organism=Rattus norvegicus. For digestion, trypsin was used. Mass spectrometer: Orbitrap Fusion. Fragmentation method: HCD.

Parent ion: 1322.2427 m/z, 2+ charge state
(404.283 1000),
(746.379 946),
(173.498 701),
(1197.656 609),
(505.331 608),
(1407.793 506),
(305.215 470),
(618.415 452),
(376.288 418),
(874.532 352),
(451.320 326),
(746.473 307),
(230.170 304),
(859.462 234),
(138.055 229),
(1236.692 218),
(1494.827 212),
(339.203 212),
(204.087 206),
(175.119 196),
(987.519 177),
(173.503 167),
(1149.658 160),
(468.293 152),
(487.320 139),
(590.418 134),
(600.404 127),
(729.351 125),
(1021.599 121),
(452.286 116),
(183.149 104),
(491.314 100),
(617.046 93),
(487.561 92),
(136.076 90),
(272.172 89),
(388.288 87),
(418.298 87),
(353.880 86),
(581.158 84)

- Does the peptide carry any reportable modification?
  Yes. Mods: a TMTpro tag on the N-terminus.

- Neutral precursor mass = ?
  2642.471 Da. Working: subtract the proton mass 1.00728 from the m/z, then multiply by 2.

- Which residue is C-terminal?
  It is arginine (R).

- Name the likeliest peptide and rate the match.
  - [TMTpro]-VTIQQFQSPLPIQIPSSQATR (0.99)

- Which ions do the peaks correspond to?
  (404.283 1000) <b1>,
(746.379 946) <y7>,
(173.498 701) <?>,
(1197.656 609) <y11>,
(505.331 608) <b2>,
(1407.793 506) <y13>,
(305.215 470) <tag ion>,
(618.415 452) <b3>,
(376.288 418) <a1>,
(874.532 352) <b5>,
(451.320 326) <?>,
(746.473 307) <b4>,
(230.170 304) <?>,
(859.462 234) <y8>,
(138.055 229) <?>,
(1236.692 218) <b8>,
(1494.827 212) <y14>,
(339.203 212) <internal PIQ>,
(204.087 206) <?>,
(175.119 196) <y1>,
(987.519 177) <y9>,
(173.503 167) <?>,
(1149.658 160) <b7>,
(468.293 152) <?>,
(487.320 139) <b2-H2O>,
(590.418 134) <a3>,
(600.404 127) <b3-H2O>,
(729.351 125) <y7-NH3>,
(1021.599 121) <b6>,
(452.286 116) <internal LPIQ>,
(183.149 104) <?>,
(491.314 100) <?>,
(617.046 93) <?>,
(487.561 92) <?>,
(136.076 90) <?>,
(272.172 89) <?>,
(388.288 87) <?>,
(418.298 87) <?>,
(353.880 86) <?>,
(581.158 84) <?>

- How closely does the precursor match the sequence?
  Error -0.3 ppm vs. calculated m/z 1322.2431.

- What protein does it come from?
  Leucine-rich repeat-containing protein 7 (Lrrc7, P70587), residues 1356 to 1376 (shared; other genes: 4).